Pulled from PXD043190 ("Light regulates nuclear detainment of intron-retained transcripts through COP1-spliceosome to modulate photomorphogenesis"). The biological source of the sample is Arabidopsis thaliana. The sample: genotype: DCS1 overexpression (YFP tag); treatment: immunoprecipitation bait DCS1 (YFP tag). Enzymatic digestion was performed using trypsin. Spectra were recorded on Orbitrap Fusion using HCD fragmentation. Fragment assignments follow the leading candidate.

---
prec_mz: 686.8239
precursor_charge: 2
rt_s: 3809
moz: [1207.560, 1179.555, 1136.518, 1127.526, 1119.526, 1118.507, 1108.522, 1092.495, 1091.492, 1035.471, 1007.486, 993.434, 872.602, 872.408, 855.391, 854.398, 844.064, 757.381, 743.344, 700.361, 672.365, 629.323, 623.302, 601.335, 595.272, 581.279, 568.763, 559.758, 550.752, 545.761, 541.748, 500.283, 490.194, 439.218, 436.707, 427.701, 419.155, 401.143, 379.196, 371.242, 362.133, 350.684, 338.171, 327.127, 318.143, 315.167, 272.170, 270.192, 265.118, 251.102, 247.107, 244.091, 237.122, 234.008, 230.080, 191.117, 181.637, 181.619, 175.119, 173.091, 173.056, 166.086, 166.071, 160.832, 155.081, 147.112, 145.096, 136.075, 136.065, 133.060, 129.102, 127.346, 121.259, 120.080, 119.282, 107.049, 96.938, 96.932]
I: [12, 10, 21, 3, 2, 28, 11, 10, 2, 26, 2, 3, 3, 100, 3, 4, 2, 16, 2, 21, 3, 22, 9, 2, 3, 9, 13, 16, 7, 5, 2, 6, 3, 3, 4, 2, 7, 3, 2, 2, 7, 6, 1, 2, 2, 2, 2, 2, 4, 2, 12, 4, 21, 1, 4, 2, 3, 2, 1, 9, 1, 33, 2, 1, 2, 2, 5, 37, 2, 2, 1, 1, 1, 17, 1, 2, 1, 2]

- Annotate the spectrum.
  immonium F at 120.080, immonium Y at 136.075, internal TA-CO at 145.096, internal TA-H2O at 155.081, y1 at 166.086, internal GD at 173.056, internal TA at 173.091, y2 at 237.122, internal AGD at 244.091, internal YT-H2O at 247.107, internal YT at 265.118, b2 at 270.192, y3 at 338.171, b6++ at 350.684, b3 at 371.242, b7++ at 379.196, b8-H2O++ at 427.701, b8++ at 436.707, b4 at 500.283, b10-H2O++ at 559.758, b10++ at 568.763, b11-H2O++ at 595.272, b5 at 629.323, a6 at 672.365, b6 at 700.361, b7 at 757.381, b8-H2O at 854.398, b8 at 872.408, b9 at 1035.471, a10 at 1108.522, b10-H2O at 1118.507, b10 at 1136.518, a11 at 1179.555, b11 at 1207.560

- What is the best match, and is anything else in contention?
  RLTEEAGDYTAF [99%]

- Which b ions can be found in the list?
  b2, b3, b4, b5, b6, b7, b8, b9, b10 and b11.

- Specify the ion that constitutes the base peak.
  It is b8 at m/z 872.408: the first 8 residues (RLTEEAGD), charge 1+.

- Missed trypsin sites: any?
  missed=1; after R1.

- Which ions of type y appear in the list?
  y1, y2 and y3.